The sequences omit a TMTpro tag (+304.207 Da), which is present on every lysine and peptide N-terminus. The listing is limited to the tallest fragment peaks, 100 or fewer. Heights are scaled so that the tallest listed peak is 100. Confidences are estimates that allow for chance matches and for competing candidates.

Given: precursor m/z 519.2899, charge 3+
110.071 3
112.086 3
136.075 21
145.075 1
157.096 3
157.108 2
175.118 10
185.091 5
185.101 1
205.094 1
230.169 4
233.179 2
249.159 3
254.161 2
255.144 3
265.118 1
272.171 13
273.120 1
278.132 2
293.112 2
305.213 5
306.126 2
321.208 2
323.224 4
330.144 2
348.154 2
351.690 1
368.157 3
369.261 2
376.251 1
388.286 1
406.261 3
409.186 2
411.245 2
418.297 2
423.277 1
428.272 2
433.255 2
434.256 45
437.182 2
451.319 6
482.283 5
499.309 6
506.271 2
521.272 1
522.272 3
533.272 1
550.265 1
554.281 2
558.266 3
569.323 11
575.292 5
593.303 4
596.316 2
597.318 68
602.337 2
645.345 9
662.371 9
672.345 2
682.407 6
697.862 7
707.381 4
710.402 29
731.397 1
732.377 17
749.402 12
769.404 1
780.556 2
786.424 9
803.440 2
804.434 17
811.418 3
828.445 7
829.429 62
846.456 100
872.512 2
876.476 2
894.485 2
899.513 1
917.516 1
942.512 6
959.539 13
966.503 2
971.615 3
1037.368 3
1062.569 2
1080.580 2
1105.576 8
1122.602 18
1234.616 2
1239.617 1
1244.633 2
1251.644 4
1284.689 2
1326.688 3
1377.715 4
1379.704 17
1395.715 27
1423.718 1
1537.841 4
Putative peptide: EYLPSYARPR
ID confidence: 0.99
Competing matches: none
Modifications: only the fixed ones
Molecular formula: C65[13C]7H111N17[15N]2O19
Precursor error: -0.0 ppm
Intensity explained: 72%
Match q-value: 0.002
Precursor neutral mass: 1554.848 Da
Order taken from the database: none
Identified fragments: 175.12 = y1 +R | 272.17 = y2 +P | 428.27 = y3 +R | 499.31 = y4 +A | 662.37 = y5 +Y | 749.40 = y6 +S | 846.46 = y7 +P | 959.54 = y8 +L | 1122.60 = y9 +Y | 434.26 = b1 +E | 597.32 = b2 +Y | 710.40 = b3 +L | 894.49 = b5 +PS | 1284.69 = b8 +YAR | 157.11 = y1-H2O | 254.16 = y2-H2O | 255.14 = y2-NH3 | 411.25 = y3-NH3 | 482.28 = y4-NH3 | 645.35 = y5-NH3 | 731.40 = y6-H2O | 732.38 = y6-NH3 | 828.45 = y7-H2O | 829.43 = y7-NH3 | 942.51 = y8-NH3 | 1105.58 = y9-NH3 | 876.48 = b5-H2O | 406.26 = a1 | 569.32 = a2 | 682.41 = a3 | 157.10 = internal PS-CO | 185.09 = internal PS | 330.14 = internal PSY-H2O | 348.15 = internal PSY | 575.29 = internal PSYAR | 672.35 = internal PSYARP | 112.09 = immonium R-NH3 | 136.08 = immonium Y | 305.21 = whole tag

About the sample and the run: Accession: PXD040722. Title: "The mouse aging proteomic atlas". The specimen is from Mus musculus. Conditions of this sample: strain: C57BL/6J; genotype: wild type; mixed in run: ages 6, 15, 24 and 30 months. The proteins underwent trypsin digestion. MS used: Orbitrap Fusion Lumos.